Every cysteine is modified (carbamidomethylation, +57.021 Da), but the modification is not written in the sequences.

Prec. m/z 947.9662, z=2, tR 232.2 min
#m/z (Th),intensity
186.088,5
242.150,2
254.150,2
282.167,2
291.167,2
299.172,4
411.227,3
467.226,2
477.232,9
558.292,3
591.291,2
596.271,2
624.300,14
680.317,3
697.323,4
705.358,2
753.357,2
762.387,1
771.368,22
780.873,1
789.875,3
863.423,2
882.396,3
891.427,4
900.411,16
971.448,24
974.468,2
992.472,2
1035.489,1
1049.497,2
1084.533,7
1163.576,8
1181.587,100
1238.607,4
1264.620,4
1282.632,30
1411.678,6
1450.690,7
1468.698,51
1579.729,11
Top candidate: ANLQGETPLAEFFGEGSK - high
Modified residues: none | Mass error: +3.7 ppm | Explained intensity: 93% | Cleavages seen: 13 of 17 | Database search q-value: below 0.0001 | Measured neutral mass: 1893.918 Da | Residues whose order the peaks leave open: A1-N2, G14-E15, G16-K18
Interpreted peaks: y11 = 1181.587, y14 = 1468.698, y12 = 1282.632, y9 = 971.448, y7 = 771.368, y8 = 900.411, y6 = 624.300, y15-NH3 = 1579.729, y5 = 477.232, y11-H2O = 1163.576, y10 = 1084.533, y14-H2O = 1450.690, y13 = 1411.678, b2 = 186.088, b3 = 299.172, b7-NH3 = 697.323, y12-H2O = 1264.620, y15-H2O++ = 789.875, y8-H2O = 882.396, internal-PLAEF = 558.292, internal-PLAE = 411.227, b6-NH3 = 596.271, y3 = 291.167, internal-PLAEFF = 705.358, b5-NH3 = 467.226, y7-H2O = 753.357, y11++ = 591.291, internal-LQ = 242.150

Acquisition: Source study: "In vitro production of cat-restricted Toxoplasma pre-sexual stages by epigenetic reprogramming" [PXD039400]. Organisms in this study: Homo sapiens and Toxoplasma gondii RH. Experimental condition: strain: RH AP2XII-1 mAID / AP2XI-2 mAID; material: infected human foreskin fibroblast cells; genotype: AP2XII-1 and AP2XI-2 conditional double knockdown (auxin-inducible degron); treatment: indole-3-acetic acid (AP2 depletion); time: 48 h; medium: DMEM with 10% fetal bovine serum. Digested with trypsin. Run on Q Exactive HF.